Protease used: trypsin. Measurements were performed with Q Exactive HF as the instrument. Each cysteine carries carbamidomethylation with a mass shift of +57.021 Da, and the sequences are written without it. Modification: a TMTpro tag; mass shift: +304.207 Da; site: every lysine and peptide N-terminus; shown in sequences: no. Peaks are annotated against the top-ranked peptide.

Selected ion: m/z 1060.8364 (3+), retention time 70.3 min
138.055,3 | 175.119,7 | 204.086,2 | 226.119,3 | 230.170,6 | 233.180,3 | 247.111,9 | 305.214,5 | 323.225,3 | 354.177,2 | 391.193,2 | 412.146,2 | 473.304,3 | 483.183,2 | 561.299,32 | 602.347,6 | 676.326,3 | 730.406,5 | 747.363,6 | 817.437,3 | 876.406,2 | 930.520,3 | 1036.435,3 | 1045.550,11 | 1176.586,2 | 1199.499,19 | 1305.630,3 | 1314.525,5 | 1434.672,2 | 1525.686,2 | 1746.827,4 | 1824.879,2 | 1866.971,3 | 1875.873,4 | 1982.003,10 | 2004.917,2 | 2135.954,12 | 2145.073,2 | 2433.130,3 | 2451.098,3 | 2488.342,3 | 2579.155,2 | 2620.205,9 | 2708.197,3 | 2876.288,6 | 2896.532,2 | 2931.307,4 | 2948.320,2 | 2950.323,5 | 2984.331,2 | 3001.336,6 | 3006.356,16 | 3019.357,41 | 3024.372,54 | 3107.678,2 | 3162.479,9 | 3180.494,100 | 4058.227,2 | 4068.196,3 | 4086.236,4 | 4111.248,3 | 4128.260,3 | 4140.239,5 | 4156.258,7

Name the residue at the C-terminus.
Arginine (R)

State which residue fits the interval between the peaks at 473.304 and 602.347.
Gap of 129.043 observed, consistent with residue mass 129.043 for glutamate (E).

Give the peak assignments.
175.119 [y1 +R], 391.193 [y3 +SE], 561.299 [y5 +GL], 676.326 [y6 +D], 747.363 [y7 +A], 876.406 [y8 +E], 1036.435 [y9 +C], 1199.499 [y10 +Y], 1314.525 [y11 +D], 1746.827 [y12 +K], 1875.873 [y13 +E], 2004.917 [y14 +E], 2135.954 [y15 +M], 2451.098 [y18 +SLD], 2579.155 [y19 +Q], 2708.197 [y20 +E], 473.304 [b2 +PA], 602.347 [b3 +E], 730.406 [b4 +Q], 817.437 [b5 +S], 930.520 [b6 +L], 1045.550 [b7 +D], 1176.586 [b8 +M], 1305.630 [b9 +E], 1434.672 [b10 +E], 1866.971 [b11 +K], 1982.003 [b12 +D], 2145.073 [b13 +Y], 2620.205 [b17], 3180.494 [precursor], 305.214 [cleaved tag]

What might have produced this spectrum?
PAEQSLDMEEKDYCEADGLSER
Confidence: 99%
Competing matches: nothing close

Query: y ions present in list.
y1, y3, y5, y6, y7, y8, y9, y10, y11, y12, y13, y14, y15, y18, y19 and y20.

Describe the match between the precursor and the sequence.
A theoretical m/z of 1060.8367 puts the error at -0.3 ppm.